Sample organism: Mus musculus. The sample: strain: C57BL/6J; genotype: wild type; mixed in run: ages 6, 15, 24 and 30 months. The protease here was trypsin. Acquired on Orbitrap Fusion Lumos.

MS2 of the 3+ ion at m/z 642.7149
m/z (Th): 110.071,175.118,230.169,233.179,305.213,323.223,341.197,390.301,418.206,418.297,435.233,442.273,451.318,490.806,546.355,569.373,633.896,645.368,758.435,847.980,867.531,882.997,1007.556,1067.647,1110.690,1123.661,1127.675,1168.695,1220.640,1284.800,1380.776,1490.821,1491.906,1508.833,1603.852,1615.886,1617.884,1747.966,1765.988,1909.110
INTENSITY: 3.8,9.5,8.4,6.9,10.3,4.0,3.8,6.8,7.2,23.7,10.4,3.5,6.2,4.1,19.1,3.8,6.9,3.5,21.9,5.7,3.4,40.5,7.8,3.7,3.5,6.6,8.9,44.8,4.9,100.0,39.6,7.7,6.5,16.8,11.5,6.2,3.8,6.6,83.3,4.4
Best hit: (+304.21)-IQPDTSIK(+304.21)PYR - 99%
Elemental formula: C75[13C]14H146N18[15N]4O24 | Theoretical neutral mass: 1925.1231 Da | Protein: Fibrinogen beta chain (Fgb, Q8K0E8) | Residues: 247-257 | Organism: Mus musculus | Measured neutral mass: 1925.123 Da
What each peak is:
175.118	y1
435.233	y3
867.531	y4
1067.647	y6
1168.695	y7
1380.776	y9
1508.833	y10
418.297	b1
546.355	b2
758.435	b4
1491.906	b8
418.206	y3-NH3
1490.821	y10-H2O
390.301	a1
305.213	intact tag